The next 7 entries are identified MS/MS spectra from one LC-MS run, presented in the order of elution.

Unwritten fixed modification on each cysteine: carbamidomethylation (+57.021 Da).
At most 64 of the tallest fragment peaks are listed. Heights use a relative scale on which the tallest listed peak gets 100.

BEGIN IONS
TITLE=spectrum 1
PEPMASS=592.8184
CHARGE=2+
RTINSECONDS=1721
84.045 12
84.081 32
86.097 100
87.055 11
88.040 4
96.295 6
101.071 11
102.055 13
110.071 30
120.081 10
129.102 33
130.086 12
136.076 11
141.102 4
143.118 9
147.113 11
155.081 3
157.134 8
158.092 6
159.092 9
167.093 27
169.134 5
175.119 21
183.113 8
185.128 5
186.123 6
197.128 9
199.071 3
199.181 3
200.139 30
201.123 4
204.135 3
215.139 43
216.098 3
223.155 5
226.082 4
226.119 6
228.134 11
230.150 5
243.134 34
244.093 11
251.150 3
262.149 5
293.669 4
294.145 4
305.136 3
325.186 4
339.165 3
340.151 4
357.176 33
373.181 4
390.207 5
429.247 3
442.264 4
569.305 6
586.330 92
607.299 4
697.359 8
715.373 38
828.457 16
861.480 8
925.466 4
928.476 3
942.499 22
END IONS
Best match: LENIEPVQSR
Probability: 0.99
Alternatives: none
Theoretical neutral mass: 1183.6197 Da | Source protein: Ribosomal RNA small subunit methyltransferase G (rsmG, P0A6U7) | Measured neutral mass: 1183.622 Da | Stretches of unproven order: L1-E2, P6-V7
Peak assignments:
* 84.045 = immonium E-H2O
* 86.097 = immonium L/I
* 87.055 = immonium N
* 101.071 = immonium Q
* 102.055 = immonium E
* 158.092 = y1-NH3
* 169.134 = internal PV-CO
* 175.119 = y1
* 197.128 = internal PV
* 200.139 = internal NI-CO
* 215.139 = a2
* 216.098 = internal QS
* 226.082 = internal EN-H2O
* 228.134 = internal NI
* 243.134 = b2
* 244.093 = internal EN
* 262.149 = y2
* 293.669 = y5(2+)
* 325.186 = internal PVQ
* 339.165 = b3-H2O
* 340.151 = b3-NH3
* 357.176 = b3
* 373.181 = y3-NH3
* 390.207 = y3
* 569.305 = y5-NH3
* 586.330 = y5
* 697.359 = y6-H2O
* 715.373 = y6
* 828.457 = y7
* 925.466 = y8-NH3
* 942.499 = y8

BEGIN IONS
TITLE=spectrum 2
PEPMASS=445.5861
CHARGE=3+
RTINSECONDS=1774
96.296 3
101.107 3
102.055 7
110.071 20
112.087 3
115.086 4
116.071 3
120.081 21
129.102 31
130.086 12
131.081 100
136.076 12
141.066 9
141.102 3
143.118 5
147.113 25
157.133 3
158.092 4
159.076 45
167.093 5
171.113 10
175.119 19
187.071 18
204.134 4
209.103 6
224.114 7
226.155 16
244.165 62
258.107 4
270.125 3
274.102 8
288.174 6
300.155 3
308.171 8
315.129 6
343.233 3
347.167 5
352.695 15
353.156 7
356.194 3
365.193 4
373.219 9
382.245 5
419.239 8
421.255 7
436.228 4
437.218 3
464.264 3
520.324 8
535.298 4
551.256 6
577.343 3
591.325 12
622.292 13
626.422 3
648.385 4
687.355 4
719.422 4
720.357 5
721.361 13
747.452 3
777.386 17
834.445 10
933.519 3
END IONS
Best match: SADAAGVHAVIVPK
Probability: 0.99
Alternatives: none
Theoretical neutral mass: 1333.7354 Da | Source protein: 23S rRNA (guanosine-2'-O-)-methyltransferase RlmB (rlmB, P63179) | Measured neutral mass: 1333.736 Da | Stretches of unproven order: S1-A2, A4-V7, A9-I11
Peak assignments:
* 101.107 = immonium K
* 110.071 = immonium H
* 129.102 = y1-H2O
* 130.086 = y1-NH3
* 131.081 = a2
* 141.066 = b2-H2O
* 143.118 = internal AV-CO
* 147.113 = y1
* 159.076 = b2
* 171.113 = internal AV
* 187.071 = internal AD
* 209.103 = internal HA
* 226.155 = y2-H2O
* 244.165 = y2
* 258.107 = internal ADA
* 274.102 = b3
* 308.171 = internal VHA
* 315.129 = internal DAAG
* 343.233 = y3
* 365.193 = internal AGVH
* 382.245 = y7(2+)
* 421.255 = internal HAVI
* 626.422 = y6

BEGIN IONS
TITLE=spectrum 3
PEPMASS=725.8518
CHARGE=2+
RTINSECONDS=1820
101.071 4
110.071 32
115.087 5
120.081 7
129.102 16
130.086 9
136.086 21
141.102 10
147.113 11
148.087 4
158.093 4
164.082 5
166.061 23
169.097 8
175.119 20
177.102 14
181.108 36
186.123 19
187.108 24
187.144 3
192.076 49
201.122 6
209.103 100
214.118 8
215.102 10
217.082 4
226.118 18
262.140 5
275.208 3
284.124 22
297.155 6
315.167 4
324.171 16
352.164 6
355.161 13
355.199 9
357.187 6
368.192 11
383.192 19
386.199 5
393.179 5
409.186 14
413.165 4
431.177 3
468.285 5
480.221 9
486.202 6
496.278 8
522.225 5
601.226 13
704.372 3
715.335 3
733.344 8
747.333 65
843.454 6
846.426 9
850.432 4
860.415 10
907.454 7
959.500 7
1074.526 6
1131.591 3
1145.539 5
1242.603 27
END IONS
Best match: AHPADVLPQEMDK
Probability: 0.99
Alternatives: none
Theoretical neutral mass: 1449.6922 Da | Source protein: Ribosomal protein uL16 3-hydroxylase (roxA, P27431) | Measured neutral mass: 1449.689 Da | Stretches of unproven order: A1-H2, D5-V6, P8-Q9
Peak assignments:
* 101.071 = immonium Q
* 110.071 = immonium H
* 129.102 = y1-H2O
* 130.086 = y1-NH3
* 147.113 = y1
* 181.108 = a2
* 209.103 = b2
* 262.140 = y2
* 284.124 = internal PAD
* 355.161 = internal PQE
* 383.192 = internal PADV
* 393.179 = y3
* 486.202 = internal PQEM
* 496.278 = internal PADVL
* 522.225 = y4
* 601.226 = internal PQEMD
* 704.372 = b7
* 747.333 = y6
* 860.415 = y7
* 1074.526 = y9
* 1145.539 = y10
* 1242.603 = y11

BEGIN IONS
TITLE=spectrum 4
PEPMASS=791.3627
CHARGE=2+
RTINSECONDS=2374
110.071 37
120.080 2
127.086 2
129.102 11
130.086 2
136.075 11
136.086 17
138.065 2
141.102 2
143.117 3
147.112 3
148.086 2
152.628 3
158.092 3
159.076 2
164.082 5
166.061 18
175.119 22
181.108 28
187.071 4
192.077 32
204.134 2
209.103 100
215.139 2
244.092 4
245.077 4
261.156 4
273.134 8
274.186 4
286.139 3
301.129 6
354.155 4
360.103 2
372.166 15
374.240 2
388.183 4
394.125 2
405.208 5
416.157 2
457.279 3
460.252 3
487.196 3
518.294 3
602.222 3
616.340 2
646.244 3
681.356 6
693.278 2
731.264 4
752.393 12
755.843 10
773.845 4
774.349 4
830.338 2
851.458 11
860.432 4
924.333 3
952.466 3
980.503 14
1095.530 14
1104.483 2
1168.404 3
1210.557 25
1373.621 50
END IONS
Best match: AHYDDEVAYITER
Probability: 0.99
Alternatives: none
Theoretical neutral mass: 1580.7107 Da | Source protein: Putative cation/proton antiporter YbaL (ybaL, P39830) | Measured neutral mass: 1580.711 Da | Stretches of unproven order: T11-E12
Peak assignments:
* 110.071 = immonium H
* 136.075 = immonium Y
* 158.092 = y1-NH3
* 175.119 = y1
* 181.108 = a2
* 209.103 = b2
* 215.139 = internal IT
* 245.077 = internal DE
* 273.134 = internal HY-CO
* 301.129 = internal HY
* 354.155 = b3-H2O
* 360.103 = internal DDE
* 372.166 = b3
* 388.183 = y3-NH3
* 394.125 = internal YDD
* 405.208 = y3
* 416.157 = internal HYD
* 487.196 = b4
* 518.294 = y4
* 602.222 = b5
* 681.356 = y5
* 731.264 = b6
* 752.393 = y6
* 755.843 = y12(2+)
* 830.338 = b7
* 851.458 = y7
* 980.503 = y8
* 1095.530 = y9
* 1210.557 = y10
* 1373.621 = y11

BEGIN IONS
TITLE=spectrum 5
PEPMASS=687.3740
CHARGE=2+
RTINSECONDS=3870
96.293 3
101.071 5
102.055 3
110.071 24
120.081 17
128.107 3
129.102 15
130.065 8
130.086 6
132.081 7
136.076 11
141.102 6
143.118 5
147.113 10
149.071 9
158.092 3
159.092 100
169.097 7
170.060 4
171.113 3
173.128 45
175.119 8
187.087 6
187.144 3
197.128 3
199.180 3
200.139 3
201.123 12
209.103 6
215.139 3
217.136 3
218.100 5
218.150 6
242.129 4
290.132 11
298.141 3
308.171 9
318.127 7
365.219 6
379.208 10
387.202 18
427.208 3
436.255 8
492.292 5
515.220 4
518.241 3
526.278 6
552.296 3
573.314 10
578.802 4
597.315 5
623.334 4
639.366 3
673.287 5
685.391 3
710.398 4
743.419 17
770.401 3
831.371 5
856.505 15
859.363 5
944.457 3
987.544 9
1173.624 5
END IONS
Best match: SIWMIGLHAFAK
Probability: 0.99
Alternatives: none
Theoretical neutral mass: 1372.7326 Da | Source protein: NADH-quinone oxidoreductase subunit I (nuoI, P0AFD8) | Measured neutral mass: 1372.733 Da | Stretches of unproven order: S1-I2, G6-L7
Peak assignments:
* 110.071 = immonium H
* 120.081 = immonium F
* 129.102 = y1-H2O
* 130.086 = y1-NH3
* 143.118 = internal IG-CO
* 147.113 = y1
* 159.092 = immonium W
* 171.113 = internal IG
* 173.128 = a2
* 200.139 = y2-H2O
* 201.123 = b2
* 209.103 = internal HA
* 218.150 = y2
* 290.132 = internal WM-CO
* 308.171 = internal GLH
* 318.127 = internal WM
* 365.219 = y3
* 379.208 = internal GLHA
* 387.202 = b3
* 427.208 = internal HAFA
* 436.255 = y4
* 518.241 = b4
* 573.314 = y5
* 578.802 = b10(2+)
* 743.419 = y7
* 856.505 = y8
* 987.544 = y9
* 1173.624 = y10

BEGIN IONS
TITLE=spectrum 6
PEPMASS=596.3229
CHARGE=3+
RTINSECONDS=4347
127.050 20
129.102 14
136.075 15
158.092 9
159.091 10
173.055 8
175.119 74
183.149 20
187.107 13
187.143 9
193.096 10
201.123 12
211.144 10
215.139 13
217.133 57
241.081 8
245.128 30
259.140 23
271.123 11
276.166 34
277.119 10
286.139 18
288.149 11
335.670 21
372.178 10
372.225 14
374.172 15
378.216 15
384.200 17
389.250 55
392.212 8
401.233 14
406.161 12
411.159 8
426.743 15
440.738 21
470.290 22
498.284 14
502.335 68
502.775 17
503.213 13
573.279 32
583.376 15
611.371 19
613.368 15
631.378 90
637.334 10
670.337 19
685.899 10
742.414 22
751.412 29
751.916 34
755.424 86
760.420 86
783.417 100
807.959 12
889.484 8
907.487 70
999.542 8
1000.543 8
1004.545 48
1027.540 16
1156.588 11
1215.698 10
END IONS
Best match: GDIMRPIPFEELLTR
Probability: 0.99
Alternatives: none
Theoretical neutral mass: 1785.9447 Da | Source protein: Putative oxidoreductase YgfK (ygfK, Q8XD75) | Measured neutral mass: 1785.947 Da | Stretches of unproven order: G1-D2
Peak assignments:
* 158.092 = y1-NH3
* 173.055 = b2
* 175.119 = y1
* 183.149 = internal PI-CO
* 187.143 = internal LT-CO
* 211.144 = internal PI
* 215.139 = internal LT
* 217.133 = internal PF-CO
* 245.128 = internal PF
* 259.140 = y2-NH3
* 276.166 = y2
* 277.119 = internal FE
* 286.139 = b3
* 288.149 = internal MR
* 335.670 = b6(2+)
* 372.178 = internal EEL
* 372.225 = y3-NH3
* 374.172 = internal PFE
* 389.250 = y3
* 392.212 = b7(2+)
* 401.233 = internal IMR
* 406.161 = internal FEE
* 440.738 = b8(2+)
* 498.284 = internal IMRP
* 502.335 = y4
* 502.775 = y8(2+)
* 503.213 = internal PFEE
* 573.279 = b5
* 613.368 = y5-H2O
* 631.378 = y5
* 670.337 = b6
* 685.899 = y11(2+)
* 742.414 = y6-H2O
* 751.412 = y12(2+)
* 751.916 = y12(2+) isotope
* 755.424 = a7
* 760.420 = y6
* 783.417 = b7
* 807.959 = y13(2+)
* 889.484 = y7-H2O
* 907.487 = y7
* 999.542 = a9
* 1000.543 = a9 isotope
* 1004.545 = y8
* 1027.540 = b9
* 1156.588 = b10

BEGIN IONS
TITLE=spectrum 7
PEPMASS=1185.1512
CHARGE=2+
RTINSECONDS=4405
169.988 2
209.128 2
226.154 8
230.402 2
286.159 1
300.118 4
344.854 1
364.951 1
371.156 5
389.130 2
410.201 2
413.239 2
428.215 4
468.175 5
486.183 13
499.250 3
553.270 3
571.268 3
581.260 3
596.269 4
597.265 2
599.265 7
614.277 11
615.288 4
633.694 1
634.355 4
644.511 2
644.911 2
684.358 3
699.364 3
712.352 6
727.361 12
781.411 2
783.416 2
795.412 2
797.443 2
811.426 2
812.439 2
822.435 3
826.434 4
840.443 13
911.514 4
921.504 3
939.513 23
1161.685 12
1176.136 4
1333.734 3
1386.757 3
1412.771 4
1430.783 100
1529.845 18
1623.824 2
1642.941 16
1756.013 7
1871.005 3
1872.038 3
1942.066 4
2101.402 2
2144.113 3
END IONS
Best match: KPSDADILVPGDTISLIGTTSLR
Probability: 0.90
Alternatives: none
Theoretical neutral mass: 2368.2850 Da | Source protein: Anaerobic glycerol-3-phosphate dehydrogenase subunit A (glpA, P0A9C1) | Measured neutral mass: 2368.288 Da | Stretches of unproven order: K1-P2, S3-D4, G11-D12, T13-I17, G18-R23
Peak assignments:
* 209.128 = b2-NH3
* 226.154 = b2
* 300.118 = internal PSD
* 371.156 = internal PSDA
* 389.130 = internal SDAD
* 410.201 = b4-H2O
* 413.239 = internal ADIL
* 428.215 = b4
* 486.183 = internal PSDAD
* 499.250 = b5
* 571.268 = internal PGDTIS
* 596.269 = b6-H2O
* 599.265 = internal PSDADI
* 614.277 = b6
* 634.355 = y6
* 699.364 = a7
* 727.361 = b7
* 822.435 = b8-H2O
* 840.443 = b8
* 911.514 = a9
* 921.504 = b9-H2O
* 939.513 = b9
* 1161.685 = y11
* 1176.136 = p-H2O(2+)
* 1333.734 = y13
* 1412.771 = y14-H2O
* 1430.783 = y14
* 1529.845 = y15
* 1642.941 = y16
* 1756.013 = y17
* 1942.066 = y19
* 2144.113 = y21

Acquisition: Sample species: Escherichia coli. The protein sample was treated with trypsin for digestion. MS instrument: Q Exactive | fragmentation: HCD.